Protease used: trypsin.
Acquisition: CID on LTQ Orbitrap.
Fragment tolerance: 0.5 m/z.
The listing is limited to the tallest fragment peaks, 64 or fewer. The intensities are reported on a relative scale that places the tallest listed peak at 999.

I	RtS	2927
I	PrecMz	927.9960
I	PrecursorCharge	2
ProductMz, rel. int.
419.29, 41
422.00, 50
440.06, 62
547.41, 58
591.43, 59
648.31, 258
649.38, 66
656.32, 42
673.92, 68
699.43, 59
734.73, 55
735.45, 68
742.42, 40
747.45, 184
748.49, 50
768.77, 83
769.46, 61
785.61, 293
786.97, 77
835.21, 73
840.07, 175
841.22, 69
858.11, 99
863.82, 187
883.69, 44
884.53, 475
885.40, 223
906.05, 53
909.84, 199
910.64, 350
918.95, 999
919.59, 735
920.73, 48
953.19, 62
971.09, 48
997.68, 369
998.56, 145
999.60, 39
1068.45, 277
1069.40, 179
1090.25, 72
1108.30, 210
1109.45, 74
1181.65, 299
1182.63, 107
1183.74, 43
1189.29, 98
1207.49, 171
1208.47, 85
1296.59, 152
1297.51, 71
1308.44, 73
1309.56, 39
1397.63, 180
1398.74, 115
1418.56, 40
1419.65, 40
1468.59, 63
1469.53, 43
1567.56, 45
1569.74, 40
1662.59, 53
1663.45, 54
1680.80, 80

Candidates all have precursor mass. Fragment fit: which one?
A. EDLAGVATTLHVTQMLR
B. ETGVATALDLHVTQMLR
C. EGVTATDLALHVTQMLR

Chosen: C (EGVTATDLALHVTQMLR). Matched b and y fragment ions: 16 for A, 20 for B and 28 for C.

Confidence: 0.99
Interpreted peaks:
419.29 → y3
547.41 → y4
648.31 → y5
747.45 → y6
884.53 → y7
997.68 → y8
1068.45 → y9
1181.65 → y10
591.43 → y10++
1296.59 → y11
1397.63 → y12
699.43 → y12++
1468.59 → y13
734.73 → y13++
1569.74 → y14
785.61 → y14++
863.82 → y16++
858.11 → b9
1108.30 → b11
1207.49 → b12
1308.44 → b13
1567.56 → b15
1680.80 → b16
440.06 → b5-H2O
656.32 → b7-H2O
769.46 → b8-H2O
1418.56 → b14-H2O
1419.65 → b14-NH3
918.95 → prec-H2O++
649.38 → y5 isotope
748.49 → y6 isotope
885.40 → y7 isotope
998.56 → y8 isotope
1069.40 → y9 isotope
1109.45 → b11 isotope
1182.63 → y10 isotope
1208.47 → b12 isotope
1297.51 → y11 isotope
1309.56 → b13 isotope
1398.74 → y12 isotope
1469.53 → y13 isotope